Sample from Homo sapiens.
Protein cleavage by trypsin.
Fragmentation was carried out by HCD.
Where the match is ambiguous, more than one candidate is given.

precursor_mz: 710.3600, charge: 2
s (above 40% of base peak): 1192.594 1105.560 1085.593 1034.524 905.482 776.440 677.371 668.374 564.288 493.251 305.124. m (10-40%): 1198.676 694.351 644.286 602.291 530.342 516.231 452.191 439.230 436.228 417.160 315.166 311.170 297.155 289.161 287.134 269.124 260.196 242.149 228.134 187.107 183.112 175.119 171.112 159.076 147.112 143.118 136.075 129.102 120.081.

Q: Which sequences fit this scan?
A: GAVSAEQ[+0.9840]VIAGFNR - secure

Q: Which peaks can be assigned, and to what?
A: 677.371 -> y6; 564.288 -> y5; 493.251 -> y4; 1034.524 -> y9; 1192.594 -> y11; 905.482 -> y8; 776.440 -> y7; 1105.560 -> y10; 171.112 -> int(AV); 120.081 -> immonium F; 175.119 -> y1; 228.134 -> b3; 242.149 -> int(IAG); 143.118 -> int(AV-CO); 187.107 -> int(VS); 315.166 -> b4; 644.286 -> b7; 159.076 -> int(SA); 417.160 -> int(SAEQ[+0.9840]); 436.228 -> y3; 289.161 -> y2; 297.155 -> b4-H2O

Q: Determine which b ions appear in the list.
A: b3, b4 and b7.

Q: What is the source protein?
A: Prefoldin subunit 2 (PFDN2, Q9UHV9), residues 19 to 32.

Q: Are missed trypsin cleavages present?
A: No, none.

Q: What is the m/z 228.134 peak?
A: m/z 228.134 corresponds to b3, i.e. the first 3 residues (GAV), charge 1+.